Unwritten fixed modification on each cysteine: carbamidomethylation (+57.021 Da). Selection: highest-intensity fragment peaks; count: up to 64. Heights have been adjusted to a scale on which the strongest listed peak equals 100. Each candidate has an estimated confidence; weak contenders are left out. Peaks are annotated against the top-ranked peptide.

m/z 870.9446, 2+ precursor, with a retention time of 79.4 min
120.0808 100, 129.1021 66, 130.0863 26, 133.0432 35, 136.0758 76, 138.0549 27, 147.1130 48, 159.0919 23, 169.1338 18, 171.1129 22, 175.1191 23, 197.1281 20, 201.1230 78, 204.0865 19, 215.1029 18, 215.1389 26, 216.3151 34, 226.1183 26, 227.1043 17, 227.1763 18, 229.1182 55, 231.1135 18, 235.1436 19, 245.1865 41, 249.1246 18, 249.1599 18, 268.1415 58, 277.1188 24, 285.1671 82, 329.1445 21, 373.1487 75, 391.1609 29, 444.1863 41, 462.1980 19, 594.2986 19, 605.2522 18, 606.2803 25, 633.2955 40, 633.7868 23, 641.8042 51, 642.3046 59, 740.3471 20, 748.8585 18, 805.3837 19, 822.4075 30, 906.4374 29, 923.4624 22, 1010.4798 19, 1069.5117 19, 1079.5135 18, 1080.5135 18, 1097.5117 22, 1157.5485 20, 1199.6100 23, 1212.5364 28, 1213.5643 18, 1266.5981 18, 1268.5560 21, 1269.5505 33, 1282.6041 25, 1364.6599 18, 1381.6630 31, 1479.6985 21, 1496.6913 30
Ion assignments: 227.1763 y2-H2O, 245.1865 y2, 268.1415 b2-NH3, 285.1671 b2, 594.2986 b5, 606.2803 b11(2+), 633.2955 b12-NH3(2+), 641.8042 b12(2+), 642.3046 b12(2+) iso1, 740.3471 b14-NH3(2+), 748.8585 b14(2+), 805.3837 b15(2+), 822.4075 b7, 906.4374 b8-NH3, 923.4624 b8, 1010.4798 b9, 1079.5135 b10-H2O, 1080.5135 b10-NH3, 1097.5117 b10, 1282.6041 b12, 1364.6599 b13-NH3, 1381.6630 b13, 1479.6985 b14-NH3, 1496.6913 b14
Potential peptides: {"QRPPDLDTSSNAVDLL": 0.99}
Modified residues: none; Precursor mass error: +3.2 ppm; Intensity explained: 37%; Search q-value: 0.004; Protein: Complement C1r subcomponent (C1R, P00736); Taxon: Homo sapiens; Measured neutral mass: 1739.875 Da; Specificity: one end was not made by the enzyme

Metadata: organism=Homo sapiens. Human fingertip amputations were treated with a silicone finger cap with a reservoir from which wound fluid was collected at regular intervals during regeneration. Wound fluid proteomes were profiled by gel-based LC-MS/MS to characterize four clinically defined regeneration phases (coagulation, hypergranulation, proliferation, epithelialization). Each wound fluid sample was separated on a gel and cut into several regions that were measured separately. Recorded for this sample: material: wound fluid; clinical group: fingertip amputation wound; treatment: silicone finger cap. Protease used: trypsin. The data come from Q Exactive HF.